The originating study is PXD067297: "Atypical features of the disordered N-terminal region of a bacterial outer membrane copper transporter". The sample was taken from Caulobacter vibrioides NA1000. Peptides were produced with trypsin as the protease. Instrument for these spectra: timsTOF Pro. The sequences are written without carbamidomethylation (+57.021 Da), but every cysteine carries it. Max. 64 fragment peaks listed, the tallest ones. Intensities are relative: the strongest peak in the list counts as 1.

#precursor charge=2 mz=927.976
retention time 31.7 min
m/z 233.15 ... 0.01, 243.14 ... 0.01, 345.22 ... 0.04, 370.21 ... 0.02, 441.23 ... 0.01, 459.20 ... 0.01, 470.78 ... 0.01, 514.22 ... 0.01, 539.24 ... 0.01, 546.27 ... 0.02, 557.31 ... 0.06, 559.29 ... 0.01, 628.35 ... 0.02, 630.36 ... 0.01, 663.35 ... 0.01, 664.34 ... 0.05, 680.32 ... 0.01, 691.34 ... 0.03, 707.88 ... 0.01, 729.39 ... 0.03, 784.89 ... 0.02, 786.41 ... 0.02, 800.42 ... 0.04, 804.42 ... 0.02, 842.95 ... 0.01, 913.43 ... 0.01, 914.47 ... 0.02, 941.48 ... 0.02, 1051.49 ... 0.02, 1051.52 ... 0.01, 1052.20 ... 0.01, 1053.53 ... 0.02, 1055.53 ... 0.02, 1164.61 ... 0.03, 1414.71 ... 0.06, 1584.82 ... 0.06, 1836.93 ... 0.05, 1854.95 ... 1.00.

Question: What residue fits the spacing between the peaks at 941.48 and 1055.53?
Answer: Observed difference: 114.05. Matching residue: asparagine (N). Residue mass: 114.04.

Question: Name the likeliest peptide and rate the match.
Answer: NGVVASYIHNATAPDLGR, 99%

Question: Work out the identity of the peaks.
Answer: y3 at 345.22, y5 at 557.31, y6 at 628.35, y7 at 729.39, y8 at 800.42, y9 at 914.47, y10 at 1051.52, y11 at 1164.61, y12++ at 664.34, y13 at 1414.71, y15 at 1584.82, b4 at 370.21, b7 at 691.34, b8 at 804.42, b9 at 941.48, b10 at 1055.53, b8-H2O at 786.41, a3 at 243.14, a7 at 663.35, precursor at 1854.95

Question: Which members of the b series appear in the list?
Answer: b4, b7, b8, b9 and b10.

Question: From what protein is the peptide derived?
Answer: Elongation factor Ts (tsf, B8GWS2), residues 152 to 169.

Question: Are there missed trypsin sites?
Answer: None.

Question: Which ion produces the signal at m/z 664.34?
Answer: The identity of the m/z 664.34 peak is y12++: the last 12 residues (YIHNATAPDLGR), charge 2+.